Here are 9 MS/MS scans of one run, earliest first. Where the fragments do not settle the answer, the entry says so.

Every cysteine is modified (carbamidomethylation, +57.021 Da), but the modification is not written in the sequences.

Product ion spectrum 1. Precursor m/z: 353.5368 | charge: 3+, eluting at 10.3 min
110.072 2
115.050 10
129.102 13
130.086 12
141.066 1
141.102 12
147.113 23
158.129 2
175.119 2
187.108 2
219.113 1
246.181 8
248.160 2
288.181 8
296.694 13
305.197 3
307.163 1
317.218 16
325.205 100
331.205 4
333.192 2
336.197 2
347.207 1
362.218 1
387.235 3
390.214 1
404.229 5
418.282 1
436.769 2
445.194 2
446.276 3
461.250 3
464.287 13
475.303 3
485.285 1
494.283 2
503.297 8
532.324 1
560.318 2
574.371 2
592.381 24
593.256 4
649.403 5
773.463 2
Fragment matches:
y5++: 387.235
y7++: 494.283
y5+: 773.463
y6++: 436.769
y1+: 175.119
ID: ADVDLKK[GG]R - toss-up or ADVDLK[GG]KR - toss-up
Localization is not certain.

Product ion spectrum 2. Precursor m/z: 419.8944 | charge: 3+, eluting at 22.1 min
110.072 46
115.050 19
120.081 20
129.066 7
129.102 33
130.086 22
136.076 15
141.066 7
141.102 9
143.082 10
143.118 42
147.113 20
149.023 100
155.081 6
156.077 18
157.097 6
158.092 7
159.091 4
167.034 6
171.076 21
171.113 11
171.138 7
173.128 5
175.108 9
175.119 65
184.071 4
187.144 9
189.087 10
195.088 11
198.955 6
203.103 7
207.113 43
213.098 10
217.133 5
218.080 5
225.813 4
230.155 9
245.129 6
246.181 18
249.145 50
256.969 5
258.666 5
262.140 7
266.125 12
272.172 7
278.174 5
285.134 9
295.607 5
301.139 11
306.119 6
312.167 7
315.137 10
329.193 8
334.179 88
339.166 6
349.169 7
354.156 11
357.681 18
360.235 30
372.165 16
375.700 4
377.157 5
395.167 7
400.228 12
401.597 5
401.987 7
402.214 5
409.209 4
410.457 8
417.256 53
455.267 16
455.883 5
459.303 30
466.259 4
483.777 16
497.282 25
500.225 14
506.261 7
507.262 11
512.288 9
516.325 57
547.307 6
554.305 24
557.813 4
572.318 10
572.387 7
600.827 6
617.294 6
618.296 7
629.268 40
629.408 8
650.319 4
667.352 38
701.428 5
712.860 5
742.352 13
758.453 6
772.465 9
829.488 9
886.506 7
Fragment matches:
y1+: 175.119
y3+: 516.325
y2+: 417.256
imm H: 110.072
a2+: 207.113
b5+: 629.268
imm F: 120.081
b3+: 372.165
b4+: 500.225
b6+: 742.352
y2-NH3+: 400.228
b3-H2O+: 354.156
b5++: 315.137
y7++: 512.288
y4+: 629.408
y6+: 886.506
y1-NH3+: 158.092
int(HQE): 395.167
y5+: 758.453
y3++: 258.666
int(HQE-H2O): 377.157
ID: SFHQELVK[GG]R - near certain

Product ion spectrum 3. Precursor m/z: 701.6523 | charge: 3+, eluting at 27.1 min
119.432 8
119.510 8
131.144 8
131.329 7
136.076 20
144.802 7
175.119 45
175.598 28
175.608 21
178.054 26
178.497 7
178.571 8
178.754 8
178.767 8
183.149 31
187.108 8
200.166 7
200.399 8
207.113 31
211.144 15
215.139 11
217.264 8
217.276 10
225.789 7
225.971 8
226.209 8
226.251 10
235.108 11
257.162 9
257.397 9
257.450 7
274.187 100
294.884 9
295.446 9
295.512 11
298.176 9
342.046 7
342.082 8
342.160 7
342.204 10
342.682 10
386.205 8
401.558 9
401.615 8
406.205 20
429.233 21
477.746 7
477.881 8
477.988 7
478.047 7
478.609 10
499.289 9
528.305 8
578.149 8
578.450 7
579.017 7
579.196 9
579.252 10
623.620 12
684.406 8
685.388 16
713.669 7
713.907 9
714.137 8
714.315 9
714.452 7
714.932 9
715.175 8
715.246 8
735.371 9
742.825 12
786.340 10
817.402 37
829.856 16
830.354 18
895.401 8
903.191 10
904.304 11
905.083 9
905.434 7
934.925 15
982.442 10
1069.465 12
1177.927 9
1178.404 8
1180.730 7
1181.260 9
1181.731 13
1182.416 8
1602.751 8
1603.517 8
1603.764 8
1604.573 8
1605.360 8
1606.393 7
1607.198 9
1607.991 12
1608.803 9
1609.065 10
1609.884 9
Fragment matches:
y1+: 175.119
a2+: 207.113
imm Y: 136.076
y4+: 406.205
y16++ iso1: 830.354
y16++: 829.856
y18++: 934.925
y18+++: 623.620
y9+: 1069.465
y14++: 742.825
b2+: 235.108
y8+: 982.442
y15++: 786.340
y13++: 714.315
y6+: 735.371
y7+: 895.401
ID: AYPLSSGPSSSSSCSK[GG]GSSR - near certain

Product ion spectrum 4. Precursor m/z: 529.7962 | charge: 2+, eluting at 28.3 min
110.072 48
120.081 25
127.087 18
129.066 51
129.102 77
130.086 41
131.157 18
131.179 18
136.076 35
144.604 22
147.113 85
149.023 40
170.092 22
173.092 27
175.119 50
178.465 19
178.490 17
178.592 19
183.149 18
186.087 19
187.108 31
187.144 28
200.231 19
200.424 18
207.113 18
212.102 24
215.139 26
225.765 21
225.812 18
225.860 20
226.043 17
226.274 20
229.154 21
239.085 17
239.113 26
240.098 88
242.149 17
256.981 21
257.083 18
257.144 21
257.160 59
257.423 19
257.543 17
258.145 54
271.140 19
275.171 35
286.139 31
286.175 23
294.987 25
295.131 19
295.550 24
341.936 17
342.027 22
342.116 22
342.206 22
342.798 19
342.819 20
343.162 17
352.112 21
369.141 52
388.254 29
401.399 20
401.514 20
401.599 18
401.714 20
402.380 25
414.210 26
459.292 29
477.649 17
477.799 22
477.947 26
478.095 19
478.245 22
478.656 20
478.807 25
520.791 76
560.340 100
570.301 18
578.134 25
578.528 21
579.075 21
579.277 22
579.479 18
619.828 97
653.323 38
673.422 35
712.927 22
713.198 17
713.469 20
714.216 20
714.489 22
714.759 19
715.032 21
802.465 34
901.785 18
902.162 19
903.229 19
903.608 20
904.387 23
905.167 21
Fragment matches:
y5+: 560.340
b2-NH3+: 240.098
y1+: 147.113
y1-H2O+: 129.102
precursor-H2O++: 520.791
y2-H2O+: 257.160
y2-NH3+: 258.145
b3-NH3+: 369.141
y1-NH3+: 130.086
b6-H2O+: 653.323
y2+: 275.171
y6+: 673.422
y7+: 802.465
y3+: 388.254
y4+: 459.292
b2-H2O+: 239.113
int(ITA): 286.175
ID: QQEITAIQK - near certain

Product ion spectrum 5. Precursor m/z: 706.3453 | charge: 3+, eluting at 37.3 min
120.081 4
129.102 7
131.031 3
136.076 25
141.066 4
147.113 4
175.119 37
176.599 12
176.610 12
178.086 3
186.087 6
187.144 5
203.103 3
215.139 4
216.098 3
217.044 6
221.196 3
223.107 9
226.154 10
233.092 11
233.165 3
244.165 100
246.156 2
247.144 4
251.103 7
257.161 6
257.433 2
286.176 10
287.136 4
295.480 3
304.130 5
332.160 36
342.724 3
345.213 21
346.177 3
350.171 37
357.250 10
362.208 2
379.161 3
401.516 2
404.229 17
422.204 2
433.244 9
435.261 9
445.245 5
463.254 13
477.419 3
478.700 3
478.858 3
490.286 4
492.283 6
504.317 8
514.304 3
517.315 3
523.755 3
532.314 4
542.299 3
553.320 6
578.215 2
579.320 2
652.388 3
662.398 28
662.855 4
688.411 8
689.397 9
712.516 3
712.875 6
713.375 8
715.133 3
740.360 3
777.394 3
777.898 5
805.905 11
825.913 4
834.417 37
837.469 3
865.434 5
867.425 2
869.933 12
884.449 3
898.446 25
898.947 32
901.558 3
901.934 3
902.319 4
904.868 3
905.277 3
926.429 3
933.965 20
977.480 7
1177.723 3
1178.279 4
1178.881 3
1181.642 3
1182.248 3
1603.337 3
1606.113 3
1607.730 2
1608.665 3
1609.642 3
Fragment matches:
y1+: 175.119
y15++: 834.417
y17++ iso1: 898.947
imm Y: 136.076
y17++: 898.446
y18++: 933.965
y16++: 869.933
b2-H2O+: 233.092
y14++: 805.905
a2+: 223.107
y12++ iso1: 713.375
y19++: 977.480
b2+: 251.103
y12++: 712.875
int(GAG): 186.087
b3-H2O+: 304.130
y13++ iso1: 777.898
int(SAGA): 287.136
y8++: 490.286
y13++: 777.394
int(SAG): 216.098
b4+: 379.161
ID: YSAGAGGETSQEARPVMIHR - near certain

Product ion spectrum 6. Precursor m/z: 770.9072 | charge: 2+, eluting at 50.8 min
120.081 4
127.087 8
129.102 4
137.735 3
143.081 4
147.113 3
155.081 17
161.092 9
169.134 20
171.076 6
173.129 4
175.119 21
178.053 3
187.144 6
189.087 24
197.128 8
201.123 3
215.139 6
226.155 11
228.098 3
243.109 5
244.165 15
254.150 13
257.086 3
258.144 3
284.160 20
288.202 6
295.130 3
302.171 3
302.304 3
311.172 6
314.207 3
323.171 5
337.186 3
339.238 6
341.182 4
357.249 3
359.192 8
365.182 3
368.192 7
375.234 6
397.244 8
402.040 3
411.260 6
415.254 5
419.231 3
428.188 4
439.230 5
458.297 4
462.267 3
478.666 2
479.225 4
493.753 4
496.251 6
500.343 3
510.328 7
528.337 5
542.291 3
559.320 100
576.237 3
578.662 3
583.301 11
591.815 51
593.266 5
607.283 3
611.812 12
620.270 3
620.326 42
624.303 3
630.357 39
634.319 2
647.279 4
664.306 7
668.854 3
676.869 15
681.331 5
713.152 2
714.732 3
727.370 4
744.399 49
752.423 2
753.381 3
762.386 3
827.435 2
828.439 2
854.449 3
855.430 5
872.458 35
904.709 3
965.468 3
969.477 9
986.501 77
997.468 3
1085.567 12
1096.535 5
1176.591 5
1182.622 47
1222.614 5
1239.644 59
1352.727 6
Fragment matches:
y5+: 559.320
y9+: 986.501
y12+: 1239.644
y11++: 591.815
y7+: 744.399
y11+: 1182.622
y12++: 620.326
y6+: 630.357
y8+: 872.458
b2+: 189.087
y1+: 175.119
int(PV-CO): 169.134
b3-H2O+: 284.160
int(GP): 155.081
y13++: 676.869
int(GPV): 254.150
y10+: 1085.567
y12-NH3++: 611.812
y11-NH3++: 583.301
y9-NH3+: 969.477
a2+: 161.092
b4+: 359.192
int(GP-CO): 127.087
int(PV): 197.128
int(GPVN): 368.192
int(PVN): 311.172
y13+: 1352.727
y3+: 375.234
y2+: 288.202
b2-H2O+: 171.076
int(NQ): 243.109
y8-NH3+: 855.430
y12-NH3+: 1222.614
int(PVNQ): 439.230
y7-NH3+: 727.370
y9++: 493.753
int(NQNA): 428.188
int(SI-CO): 173.129
b4-H2O+: 341.182
b3+: 302.171
y4+: 462.267
y5-NH3+: 542.291
int(SIG): 258.144
int(SI): 201.123
b10-NH3+: 965.468
y8-H2O+: 854.449
ID: TSIGPVNQNAPSSLR - near certain

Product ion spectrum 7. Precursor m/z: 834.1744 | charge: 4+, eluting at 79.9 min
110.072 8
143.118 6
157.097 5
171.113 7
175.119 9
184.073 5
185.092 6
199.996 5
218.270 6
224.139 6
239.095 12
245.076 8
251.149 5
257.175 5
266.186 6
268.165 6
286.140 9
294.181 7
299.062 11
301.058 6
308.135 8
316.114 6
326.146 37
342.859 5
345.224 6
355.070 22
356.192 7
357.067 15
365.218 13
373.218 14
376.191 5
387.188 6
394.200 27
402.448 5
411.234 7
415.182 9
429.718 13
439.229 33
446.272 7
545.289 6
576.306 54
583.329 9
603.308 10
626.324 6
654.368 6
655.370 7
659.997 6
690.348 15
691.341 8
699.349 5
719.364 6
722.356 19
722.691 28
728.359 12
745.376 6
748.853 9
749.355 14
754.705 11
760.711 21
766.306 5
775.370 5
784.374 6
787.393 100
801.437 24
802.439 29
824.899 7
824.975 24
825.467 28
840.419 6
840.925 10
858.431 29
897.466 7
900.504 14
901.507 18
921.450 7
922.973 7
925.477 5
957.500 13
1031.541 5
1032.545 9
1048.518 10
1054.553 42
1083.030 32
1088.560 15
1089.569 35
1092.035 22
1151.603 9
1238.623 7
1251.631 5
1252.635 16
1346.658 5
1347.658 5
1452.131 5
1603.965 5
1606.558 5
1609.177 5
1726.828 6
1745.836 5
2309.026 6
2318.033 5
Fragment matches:
y7+: 787.393
y11++: 576.306
y10+: 1054.553
b3+: 326.146
b4+: 439.229
b19-H2O++: 1083.030
y8+: 858.431
y7++: 394.200
b19++: 1092.035
b20+++: 760.711
b12++: 722.356
y3+: 373.218
int(PPVA): 365.218
y9+: 957.500
y8++: 429.718
b19+++: 728.359
b14++ iso1: 840.925
y5+: 603.308
b18++: 1048.518
int(PST): 286.140
int(PSTE): 415.182
y1+: 175.119
y11+: 1151.603
imm H: 110.072
b3-H2O+: 308.135
a4+: 411.234
int(PPV): 294.181
int(VA): 171.113
y3-NH3+: 356.192
int(SP): 185.092
b14++: 840.419
int(VA-CO): 143.118
int(PVA): 268.165
b11+ iso1: 1347.658
b8+: 925.477
int(HL): 251.149
b18+++: 699.349
b11+: 1346.658
int(SP-CO): 157.097
ID: TSHLPLFEHFHPHVLTSDSPPVAPSTEPTR - near certain

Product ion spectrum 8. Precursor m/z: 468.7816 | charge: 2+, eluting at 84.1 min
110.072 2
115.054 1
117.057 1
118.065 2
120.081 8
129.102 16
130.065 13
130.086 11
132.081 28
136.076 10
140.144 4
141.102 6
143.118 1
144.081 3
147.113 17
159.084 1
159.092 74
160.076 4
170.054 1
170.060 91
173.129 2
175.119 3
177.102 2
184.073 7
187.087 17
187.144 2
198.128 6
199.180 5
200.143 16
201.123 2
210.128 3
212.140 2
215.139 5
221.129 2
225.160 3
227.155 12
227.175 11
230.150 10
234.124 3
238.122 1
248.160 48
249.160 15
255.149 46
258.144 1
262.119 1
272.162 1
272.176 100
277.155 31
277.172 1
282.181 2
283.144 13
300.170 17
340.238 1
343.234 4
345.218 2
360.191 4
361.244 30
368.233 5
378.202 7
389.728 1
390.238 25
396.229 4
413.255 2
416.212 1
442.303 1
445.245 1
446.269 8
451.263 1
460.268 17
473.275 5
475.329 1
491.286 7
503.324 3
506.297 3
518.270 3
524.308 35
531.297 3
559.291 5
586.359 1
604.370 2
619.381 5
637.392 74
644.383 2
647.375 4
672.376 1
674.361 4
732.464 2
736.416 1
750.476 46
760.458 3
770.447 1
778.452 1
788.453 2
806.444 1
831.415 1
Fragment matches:
a2+: 272.176
imm W: 159.092
y5+: 637.392
y2+: 248.160
y6+: 750.476
y4+: 524.308
int(IY): 277.155
y3+: 361.244
int(IIY): 390.238
y1+: 147.113
b2+: 300.170
precursor-NH3++: 460.268
y1-H2O+: 129.102
int(IY-CO): 249.160
y1-NH3+: 130.086
int(II): 227.175
imm Y: 136.076
y2-H2O+: 230.150
int(IYLT): 491.286
int(YLT): 378.202
int(LT): 215.139
int(II-CO): 199.180
y5-H2O+: 619.381
y3-H2O+: 343.234
int(YLT-H2O): 360.191
int(IIYL): 503.324
y4-H2O+: 506.297
b3+: 413.255
int(LT-CO): 187.144
y6-H2O+: 732.464
ID: WIIYLTK - near certain

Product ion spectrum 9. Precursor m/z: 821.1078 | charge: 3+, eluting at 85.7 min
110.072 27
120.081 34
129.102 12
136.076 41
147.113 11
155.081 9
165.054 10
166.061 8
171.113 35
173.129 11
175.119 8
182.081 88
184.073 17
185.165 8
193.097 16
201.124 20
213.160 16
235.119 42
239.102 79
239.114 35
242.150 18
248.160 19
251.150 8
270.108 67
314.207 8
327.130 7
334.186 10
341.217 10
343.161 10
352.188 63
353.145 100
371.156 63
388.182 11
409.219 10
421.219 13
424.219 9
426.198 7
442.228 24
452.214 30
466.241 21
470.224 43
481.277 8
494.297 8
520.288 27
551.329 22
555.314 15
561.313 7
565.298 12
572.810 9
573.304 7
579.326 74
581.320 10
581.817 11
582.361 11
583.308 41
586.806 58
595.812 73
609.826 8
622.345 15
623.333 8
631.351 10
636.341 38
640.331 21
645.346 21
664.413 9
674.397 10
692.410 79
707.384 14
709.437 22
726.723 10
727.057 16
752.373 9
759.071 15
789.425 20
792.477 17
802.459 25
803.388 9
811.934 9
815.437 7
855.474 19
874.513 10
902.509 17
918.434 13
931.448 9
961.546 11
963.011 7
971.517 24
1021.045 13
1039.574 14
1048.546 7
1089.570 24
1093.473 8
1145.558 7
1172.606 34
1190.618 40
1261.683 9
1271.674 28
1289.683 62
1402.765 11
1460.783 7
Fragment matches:
y21-H2O++: 1172.606
imm F: 120.081
imm H: 110.072
b5+: 520.288
y17++: 971.517
y19++: 1089.570
y7+: 789.425
y2+: 248.160
y15++: 855.474
y8+: 902.509
y19+++ iso1: 727.057
y20+++: 759.071
y9+: 1039.574
b4+: 421.219
y18++: 1021.045
y1-H2O+: 129.102
y1+: 147.113
y19+++: 726.723
y5+: 631.351
b7+: 752.373
y4+: 494.297
precursor-NH3+++: 815.437
y17-NH3++: 963.011
ID: VSPHVMTPELFALHLGTHFVTK - near certain

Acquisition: Species: Phaffia rhodozyma. Sample conditions: strain: CBS 6938; genotype: wild type; material: cells; time: 12 h culture; extract: K-ε-GG ubiquitin remnant peptide enrichment. Proteins were cut into peptides with trypsin. Fragment spectra were generated by HCD and measured on Q Exactive HF-X.